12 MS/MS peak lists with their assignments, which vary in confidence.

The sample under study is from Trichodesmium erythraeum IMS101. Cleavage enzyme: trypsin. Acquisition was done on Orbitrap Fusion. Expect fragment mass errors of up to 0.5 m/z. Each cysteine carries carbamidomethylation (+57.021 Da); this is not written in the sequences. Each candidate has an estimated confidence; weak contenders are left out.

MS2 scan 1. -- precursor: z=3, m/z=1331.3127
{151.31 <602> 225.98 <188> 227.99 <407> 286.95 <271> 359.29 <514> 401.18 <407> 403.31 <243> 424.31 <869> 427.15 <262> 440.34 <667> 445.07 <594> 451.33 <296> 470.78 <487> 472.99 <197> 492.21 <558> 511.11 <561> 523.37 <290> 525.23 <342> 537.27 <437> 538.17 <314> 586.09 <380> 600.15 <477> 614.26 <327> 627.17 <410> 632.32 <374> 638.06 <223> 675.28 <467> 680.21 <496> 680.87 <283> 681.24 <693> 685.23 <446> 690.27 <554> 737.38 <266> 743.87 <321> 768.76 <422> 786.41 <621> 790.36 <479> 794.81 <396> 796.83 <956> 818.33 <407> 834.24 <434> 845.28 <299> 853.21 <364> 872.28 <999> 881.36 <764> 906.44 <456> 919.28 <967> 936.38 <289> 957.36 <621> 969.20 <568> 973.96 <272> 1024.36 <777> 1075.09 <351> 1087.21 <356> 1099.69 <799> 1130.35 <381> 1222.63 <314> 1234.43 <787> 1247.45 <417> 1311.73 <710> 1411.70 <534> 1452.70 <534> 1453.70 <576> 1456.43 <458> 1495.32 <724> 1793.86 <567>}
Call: none found
Neutral mass: 3990.916 Da

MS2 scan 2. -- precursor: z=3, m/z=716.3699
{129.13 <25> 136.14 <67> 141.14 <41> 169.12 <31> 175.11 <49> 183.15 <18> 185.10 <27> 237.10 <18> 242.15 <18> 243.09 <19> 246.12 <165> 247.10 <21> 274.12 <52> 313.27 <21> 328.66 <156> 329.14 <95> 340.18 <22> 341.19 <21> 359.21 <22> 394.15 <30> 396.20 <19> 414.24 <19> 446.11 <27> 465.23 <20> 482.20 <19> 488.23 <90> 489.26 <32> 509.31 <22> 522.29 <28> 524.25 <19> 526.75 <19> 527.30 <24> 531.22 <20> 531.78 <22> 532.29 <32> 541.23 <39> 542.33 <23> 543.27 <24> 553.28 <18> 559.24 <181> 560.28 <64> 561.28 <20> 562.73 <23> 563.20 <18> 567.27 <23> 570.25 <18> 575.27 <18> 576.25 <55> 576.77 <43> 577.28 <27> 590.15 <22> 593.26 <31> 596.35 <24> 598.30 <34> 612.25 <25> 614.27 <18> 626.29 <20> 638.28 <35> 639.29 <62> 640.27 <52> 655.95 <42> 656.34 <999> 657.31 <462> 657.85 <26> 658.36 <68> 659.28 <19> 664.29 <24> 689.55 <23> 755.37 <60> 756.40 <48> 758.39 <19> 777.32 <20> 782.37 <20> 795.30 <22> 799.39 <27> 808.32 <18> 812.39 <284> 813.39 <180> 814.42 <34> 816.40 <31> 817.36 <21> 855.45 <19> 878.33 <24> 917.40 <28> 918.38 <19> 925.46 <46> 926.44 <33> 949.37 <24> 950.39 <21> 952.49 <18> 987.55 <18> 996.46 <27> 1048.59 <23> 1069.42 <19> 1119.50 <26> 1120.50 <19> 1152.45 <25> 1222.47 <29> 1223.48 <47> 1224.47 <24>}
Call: not identified
Neutral mass: 2146.088 Da

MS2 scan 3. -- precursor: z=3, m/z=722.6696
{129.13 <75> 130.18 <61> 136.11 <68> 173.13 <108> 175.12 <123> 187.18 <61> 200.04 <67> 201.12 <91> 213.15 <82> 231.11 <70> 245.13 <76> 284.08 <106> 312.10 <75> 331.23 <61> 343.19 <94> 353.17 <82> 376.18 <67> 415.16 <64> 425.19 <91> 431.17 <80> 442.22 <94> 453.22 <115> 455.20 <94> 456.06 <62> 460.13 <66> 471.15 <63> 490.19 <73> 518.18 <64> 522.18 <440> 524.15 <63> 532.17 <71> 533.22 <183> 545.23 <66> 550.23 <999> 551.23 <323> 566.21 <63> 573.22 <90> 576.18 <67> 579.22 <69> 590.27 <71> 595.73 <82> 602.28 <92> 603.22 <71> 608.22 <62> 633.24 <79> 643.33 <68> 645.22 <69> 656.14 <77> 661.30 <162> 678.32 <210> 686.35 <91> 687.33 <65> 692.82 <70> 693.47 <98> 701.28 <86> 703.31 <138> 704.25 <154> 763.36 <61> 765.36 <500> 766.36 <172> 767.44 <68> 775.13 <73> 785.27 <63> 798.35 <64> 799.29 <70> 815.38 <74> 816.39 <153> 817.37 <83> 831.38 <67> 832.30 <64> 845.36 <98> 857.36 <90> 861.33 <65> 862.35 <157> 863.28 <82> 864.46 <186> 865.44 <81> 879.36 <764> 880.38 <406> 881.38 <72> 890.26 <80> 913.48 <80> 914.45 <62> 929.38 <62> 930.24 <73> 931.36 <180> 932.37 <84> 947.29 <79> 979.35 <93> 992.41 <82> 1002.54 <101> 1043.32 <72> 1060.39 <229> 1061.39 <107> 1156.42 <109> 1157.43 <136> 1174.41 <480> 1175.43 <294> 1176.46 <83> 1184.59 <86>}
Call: unidentified
Neutral mass: 2164.987 Da

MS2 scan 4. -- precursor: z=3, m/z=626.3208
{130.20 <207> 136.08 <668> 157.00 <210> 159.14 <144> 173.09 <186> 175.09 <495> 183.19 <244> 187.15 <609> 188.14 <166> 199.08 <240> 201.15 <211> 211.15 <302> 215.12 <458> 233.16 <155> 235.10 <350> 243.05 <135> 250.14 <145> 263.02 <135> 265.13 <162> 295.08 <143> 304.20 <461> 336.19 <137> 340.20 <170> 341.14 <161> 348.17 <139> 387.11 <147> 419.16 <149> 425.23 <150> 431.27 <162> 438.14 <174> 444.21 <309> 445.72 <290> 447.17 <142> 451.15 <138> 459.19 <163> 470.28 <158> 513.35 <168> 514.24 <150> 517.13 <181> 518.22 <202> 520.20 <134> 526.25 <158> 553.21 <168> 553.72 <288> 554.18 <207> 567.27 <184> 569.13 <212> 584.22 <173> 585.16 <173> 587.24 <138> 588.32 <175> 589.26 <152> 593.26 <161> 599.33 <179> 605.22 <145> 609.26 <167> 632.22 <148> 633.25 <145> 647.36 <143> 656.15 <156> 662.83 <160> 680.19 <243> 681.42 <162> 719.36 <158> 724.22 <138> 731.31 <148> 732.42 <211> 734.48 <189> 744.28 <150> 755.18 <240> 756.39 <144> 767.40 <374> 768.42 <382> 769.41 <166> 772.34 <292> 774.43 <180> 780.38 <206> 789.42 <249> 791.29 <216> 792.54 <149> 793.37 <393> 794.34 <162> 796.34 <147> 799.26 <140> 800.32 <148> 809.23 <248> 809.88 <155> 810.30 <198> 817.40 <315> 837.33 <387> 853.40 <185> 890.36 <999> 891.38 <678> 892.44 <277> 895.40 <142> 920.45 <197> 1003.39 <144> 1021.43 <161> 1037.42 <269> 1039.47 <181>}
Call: no confident match
Neutral mass: 1875.941 Da

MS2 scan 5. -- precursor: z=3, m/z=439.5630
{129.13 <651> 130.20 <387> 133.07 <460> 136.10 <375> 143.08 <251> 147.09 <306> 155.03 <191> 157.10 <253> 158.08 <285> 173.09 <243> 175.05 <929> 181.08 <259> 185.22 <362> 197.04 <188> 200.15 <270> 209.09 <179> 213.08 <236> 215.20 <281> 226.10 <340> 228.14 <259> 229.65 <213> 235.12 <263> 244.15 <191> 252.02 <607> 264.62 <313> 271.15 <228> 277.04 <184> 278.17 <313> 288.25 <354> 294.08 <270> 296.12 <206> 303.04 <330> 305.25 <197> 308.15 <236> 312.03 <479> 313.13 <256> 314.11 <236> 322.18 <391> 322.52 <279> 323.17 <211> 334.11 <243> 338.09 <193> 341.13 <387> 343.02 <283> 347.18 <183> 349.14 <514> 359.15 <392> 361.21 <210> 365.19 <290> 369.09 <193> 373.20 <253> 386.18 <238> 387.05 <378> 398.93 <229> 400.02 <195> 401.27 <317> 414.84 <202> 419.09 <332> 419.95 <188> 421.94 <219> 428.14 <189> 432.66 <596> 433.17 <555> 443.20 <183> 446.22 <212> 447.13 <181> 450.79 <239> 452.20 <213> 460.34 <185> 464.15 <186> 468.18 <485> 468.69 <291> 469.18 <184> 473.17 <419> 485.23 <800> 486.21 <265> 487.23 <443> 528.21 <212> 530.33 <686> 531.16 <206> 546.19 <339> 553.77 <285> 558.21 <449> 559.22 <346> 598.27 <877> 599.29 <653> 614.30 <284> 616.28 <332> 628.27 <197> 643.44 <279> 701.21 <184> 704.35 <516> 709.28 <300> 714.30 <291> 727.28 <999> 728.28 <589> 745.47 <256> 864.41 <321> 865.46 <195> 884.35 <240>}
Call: NPGLAHELYFR
Match probability: 98%
Competing matches: none close
Error: -0.1 ppm | Cleavages seen: 7 of 10 | Neutral mass: 1315.667 Da
Annotation:
- y5, 727.28
- y1, 175.05
- y4, 598.27
- y3, 485.23
- y6++, 432.66
- y5 M+1, 728.28
- y7++, 468.18
- y2, 322.18
- immonium Y, 136.10
- y6, 864.41
- y1-NH3, 158.08
- y3 M+1, 486.21
- y1-H2O, 157.10
- y6 M+1, 865.46

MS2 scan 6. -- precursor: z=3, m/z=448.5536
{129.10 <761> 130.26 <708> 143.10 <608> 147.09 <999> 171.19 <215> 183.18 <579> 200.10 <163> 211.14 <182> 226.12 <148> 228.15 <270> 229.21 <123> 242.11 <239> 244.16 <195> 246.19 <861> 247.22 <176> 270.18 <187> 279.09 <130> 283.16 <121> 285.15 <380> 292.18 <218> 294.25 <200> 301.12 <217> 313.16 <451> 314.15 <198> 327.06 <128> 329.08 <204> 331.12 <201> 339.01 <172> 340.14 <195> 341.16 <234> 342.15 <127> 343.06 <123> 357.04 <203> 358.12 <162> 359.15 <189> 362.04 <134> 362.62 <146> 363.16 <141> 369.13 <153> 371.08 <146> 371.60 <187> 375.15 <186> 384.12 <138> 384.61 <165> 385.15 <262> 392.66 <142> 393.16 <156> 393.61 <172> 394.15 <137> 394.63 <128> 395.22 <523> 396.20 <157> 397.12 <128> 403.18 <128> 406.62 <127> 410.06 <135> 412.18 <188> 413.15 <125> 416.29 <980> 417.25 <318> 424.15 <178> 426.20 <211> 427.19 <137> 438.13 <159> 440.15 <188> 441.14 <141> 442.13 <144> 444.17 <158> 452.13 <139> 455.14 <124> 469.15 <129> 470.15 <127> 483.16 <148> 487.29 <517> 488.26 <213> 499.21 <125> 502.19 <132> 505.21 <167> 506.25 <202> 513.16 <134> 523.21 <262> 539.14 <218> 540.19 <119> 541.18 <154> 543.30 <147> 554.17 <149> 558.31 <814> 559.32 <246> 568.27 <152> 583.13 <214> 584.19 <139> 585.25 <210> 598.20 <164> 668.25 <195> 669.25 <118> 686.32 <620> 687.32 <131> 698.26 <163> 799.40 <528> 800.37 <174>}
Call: none found
Neutral mass: 1342.639 Da

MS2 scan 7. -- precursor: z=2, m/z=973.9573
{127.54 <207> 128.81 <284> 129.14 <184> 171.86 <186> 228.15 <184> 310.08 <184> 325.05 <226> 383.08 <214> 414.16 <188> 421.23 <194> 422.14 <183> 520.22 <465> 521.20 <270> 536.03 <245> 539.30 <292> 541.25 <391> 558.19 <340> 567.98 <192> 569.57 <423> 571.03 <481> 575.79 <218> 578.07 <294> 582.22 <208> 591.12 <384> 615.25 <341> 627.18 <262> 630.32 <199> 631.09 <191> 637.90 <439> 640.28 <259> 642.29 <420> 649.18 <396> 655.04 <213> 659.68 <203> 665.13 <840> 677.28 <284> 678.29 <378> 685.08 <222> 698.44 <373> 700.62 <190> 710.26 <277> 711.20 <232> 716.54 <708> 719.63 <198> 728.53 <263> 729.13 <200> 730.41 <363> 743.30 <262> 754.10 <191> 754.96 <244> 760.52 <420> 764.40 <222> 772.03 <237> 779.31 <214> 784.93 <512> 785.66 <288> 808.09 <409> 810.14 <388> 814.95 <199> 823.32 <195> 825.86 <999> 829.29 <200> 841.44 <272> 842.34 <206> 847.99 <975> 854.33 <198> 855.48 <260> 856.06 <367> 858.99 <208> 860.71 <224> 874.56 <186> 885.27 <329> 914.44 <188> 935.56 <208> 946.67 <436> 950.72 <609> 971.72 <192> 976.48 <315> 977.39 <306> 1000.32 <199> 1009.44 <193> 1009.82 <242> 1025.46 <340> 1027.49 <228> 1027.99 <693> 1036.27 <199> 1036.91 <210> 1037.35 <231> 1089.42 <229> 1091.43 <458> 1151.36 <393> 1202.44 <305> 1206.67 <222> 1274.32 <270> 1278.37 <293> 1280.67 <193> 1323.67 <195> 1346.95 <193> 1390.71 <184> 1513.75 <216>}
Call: unknown
Neutral mass: 1945.900 Da

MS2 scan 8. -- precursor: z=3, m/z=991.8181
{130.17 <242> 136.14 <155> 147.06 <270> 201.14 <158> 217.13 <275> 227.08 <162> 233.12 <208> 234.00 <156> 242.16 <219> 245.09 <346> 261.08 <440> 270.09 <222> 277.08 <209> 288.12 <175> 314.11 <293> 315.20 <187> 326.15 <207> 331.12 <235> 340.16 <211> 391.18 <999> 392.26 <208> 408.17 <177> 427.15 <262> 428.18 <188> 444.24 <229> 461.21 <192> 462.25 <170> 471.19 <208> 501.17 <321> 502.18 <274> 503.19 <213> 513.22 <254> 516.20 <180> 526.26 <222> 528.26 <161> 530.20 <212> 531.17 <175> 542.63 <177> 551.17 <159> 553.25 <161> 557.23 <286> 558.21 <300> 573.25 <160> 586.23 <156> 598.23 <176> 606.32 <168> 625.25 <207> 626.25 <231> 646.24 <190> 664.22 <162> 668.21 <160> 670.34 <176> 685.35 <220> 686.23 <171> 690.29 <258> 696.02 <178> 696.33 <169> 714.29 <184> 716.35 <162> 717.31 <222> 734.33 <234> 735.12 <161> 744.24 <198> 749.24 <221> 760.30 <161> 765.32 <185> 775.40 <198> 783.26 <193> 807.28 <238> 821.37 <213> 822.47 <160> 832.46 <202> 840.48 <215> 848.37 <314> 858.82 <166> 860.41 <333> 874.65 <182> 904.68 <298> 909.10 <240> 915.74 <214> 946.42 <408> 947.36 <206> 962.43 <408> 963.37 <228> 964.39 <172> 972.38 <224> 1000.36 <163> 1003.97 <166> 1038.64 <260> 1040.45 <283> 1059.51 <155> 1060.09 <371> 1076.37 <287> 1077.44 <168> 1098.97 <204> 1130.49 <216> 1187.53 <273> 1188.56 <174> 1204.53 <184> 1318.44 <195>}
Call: LFNSLLFEYQGTELNQNNNQSQPFK
Match probability: 99%
Competing matches: none close
Error: +0.7 ppm | Cleavages seen: 10 of 24 | Neutral mass: 2972.432 Da
Annotation:
- y3, 391.18
- b2, 261.08
- y8, 962.43
- b8-H2O, 946.42
- y4-H2O, 501.17
- y7, 848.37
- b5-NH3, 558.21
- y9, 1076.37
- b5-H2O, 557.23
- y10-NH3, 1187.53
- y1, 147.06
- y6, 734.33
- y8 M+1, 963.37
- y6-NH3, 717.31
- y2-NH3, 277.08
- a2, 233.12
- y3 M+1, 392.26
- b8-H2O M+1, 947.36
- y11, 1318.44
- y10, 1204.53
- b6-H2O, 670.34
- y10-NH3 M+1, 1188.56
- y5, 606.32
- y9 M+1, 1077.44
- y12++ or y6-H2O, 716.35
- immonium Y, 136.14

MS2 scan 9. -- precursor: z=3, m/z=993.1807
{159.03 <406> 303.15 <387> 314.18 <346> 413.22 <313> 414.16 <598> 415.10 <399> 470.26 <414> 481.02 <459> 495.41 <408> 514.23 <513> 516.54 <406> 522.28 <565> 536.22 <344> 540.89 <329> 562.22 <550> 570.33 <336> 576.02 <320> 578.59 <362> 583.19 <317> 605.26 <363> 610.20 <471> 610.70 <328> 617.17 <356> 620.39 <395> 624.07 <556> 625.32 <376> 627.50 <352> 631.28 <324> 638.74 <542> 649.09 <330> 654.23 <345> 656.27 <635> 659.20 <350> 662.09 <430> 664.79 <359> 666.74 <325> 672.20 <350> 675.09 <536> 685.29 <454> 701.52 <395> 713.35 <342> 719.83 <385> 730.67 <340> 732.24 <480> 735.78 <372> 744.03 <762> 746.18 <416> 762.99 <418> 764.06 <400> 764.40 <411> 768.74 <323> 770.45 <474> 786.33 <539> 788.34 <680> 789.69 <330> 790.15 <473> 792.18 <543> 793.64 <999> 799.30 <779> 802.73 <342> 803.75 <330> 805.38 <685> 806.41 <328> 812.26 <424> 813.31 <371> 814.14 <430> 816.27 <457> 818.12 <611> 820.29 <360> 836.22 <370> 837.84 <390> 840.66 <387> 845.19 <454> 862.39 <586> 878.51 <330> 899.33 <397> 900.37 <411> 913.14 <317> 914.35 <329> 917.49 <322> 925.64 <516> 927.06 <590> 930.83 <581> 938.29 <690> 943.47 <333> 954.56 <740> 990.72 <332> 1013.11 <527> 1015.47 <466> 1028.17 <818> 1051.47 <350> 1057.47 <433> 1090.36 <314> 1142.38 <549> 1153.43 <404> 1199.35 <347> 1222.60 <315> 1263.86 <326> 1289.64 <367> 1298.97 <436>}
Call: no reliable match
Neutral mass: 2976.520 Da

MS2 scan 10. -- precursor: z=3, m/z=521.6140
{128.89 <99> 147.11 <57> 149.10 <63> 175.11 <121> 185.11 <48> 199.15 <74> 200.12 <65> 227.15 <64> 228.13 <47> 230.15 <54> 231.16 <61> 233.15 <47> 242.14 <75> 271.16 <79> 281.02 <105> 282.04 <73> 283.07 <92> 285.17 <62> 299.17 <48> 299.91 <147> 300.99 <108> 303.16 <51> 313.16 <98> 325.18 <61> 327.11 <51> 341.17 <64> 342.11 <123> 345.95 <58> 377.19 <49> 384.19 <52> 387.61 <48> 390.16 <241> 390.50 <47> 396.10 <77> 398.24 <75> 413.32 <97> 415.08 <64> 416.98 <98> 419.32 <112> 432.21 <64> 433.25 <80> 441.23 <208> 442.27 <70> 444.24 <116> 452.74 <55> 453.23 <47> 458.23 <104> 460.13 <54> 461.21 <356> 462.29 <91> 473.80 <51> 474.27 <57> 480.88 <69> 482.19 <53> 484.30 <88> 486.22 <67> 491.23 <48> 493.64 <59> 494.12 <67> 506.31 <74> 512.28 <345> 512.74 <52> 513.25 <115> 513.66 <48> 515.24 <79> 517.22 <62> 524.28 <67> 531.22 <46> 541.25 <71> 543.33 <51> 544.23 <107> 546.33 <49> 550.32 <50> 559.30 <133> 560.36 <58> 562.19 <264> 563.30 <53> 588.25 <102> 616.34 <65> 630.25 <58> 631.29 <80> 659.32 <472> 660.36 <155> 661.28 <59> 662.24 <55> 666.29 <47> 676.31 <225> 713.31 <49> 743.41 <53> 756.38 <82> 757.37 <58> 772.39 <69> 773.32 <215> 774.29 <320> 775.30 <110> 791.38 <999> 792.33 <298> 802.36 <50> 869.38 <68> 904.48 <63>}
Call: QTISYTPEQAIRR
Match probability: 45%
Competing matches: none close
Neutral mass: 1561.820 Da
Annotation:
- b7, 791.38
- b8++, 461.21
- b7 M+1, 792.33
- b6-H2O, 676.31
- y1, 175.11
- y3, 444.24
- y2-H2O, 313.16
- y4, 515.24
- y6, 772.39
- y7, 869.38
- b2, 230.15

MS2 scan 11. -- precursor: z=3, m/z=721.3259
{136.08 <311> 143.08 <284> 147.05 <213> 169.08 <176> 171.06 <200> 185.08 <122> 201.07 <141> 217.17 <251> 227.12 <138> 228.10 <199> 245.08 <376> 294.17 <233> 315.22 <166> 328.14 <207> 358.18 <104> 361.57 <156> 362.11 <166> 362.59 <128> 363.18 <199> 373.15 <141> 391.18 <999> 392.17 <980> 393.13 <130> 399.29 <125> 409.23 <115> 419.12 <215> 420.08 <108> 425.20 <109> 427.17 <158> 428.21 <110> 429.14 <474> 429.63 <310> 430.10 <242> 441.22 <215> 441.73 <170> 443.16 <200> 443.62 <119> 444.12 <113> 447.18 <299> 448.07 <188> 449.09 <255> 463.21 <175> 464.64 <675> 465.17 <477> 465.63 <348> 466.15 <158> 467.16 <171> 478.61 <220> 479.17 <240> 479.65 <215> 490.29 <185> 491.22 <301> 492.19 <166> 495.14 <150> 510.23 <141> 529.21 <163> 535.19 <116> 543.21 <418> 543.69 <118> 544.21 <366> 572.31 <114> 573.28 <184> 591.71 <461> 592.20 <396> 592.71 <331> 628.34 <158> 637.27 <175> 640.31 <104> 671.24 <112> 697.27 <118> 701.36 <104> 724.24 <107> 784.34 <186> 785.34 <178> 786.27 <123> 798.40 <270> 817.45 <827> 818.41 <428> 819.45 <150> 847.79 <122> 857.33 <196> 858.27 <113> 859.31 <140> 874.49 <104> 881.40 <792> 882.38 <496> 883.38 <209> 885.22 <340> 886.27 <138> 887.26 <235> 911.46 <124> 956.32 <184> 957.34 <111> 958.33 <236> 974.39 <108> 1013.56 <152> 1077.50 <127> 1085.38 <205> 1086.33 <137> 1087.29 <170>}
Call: none found
Neutral mass: 2160.956 Da

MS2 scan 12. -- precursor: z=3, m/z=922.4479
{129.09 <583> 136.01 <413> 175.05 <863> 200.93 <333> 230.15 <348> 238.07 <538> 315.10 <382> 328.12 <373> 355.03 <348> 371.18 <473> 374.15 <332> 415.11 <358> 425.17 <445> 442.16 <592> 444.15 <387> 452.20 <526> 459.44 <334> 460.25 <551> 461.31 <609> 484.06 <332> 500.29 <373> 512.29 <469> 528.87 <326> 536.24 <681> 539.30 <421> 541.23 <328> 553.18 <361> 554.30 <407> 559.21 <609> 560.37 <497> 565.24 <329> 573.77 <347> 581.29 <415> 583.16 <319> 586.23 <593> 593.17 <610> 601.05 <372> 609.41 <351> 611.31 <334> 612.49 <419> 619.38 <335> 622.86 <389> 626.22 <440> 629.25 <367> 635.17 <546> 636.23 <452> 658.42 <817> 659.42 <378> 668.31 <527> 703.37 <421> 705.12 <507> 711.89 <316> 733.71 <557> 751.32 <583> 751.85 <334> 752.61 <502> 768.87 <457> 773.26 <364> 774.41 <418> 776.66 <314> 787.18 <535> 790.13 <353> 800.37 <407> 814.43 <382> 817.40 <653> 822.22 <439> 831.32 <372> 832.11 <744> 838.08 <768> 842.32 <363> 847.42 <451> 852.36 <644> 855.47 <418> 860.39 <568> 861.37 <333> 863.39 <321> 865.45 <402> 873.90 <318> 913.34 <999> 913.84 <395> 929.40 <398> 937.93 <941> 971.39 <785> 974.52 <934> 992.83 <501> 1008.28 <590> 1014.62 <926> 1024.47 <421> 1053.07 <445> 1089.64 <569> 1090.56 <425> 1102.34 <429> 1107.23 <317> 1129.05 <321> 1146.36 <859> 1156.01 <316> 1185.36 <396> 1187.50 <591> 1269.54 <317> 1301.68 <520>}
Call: unknown
Neutral mass: 2764.322 Da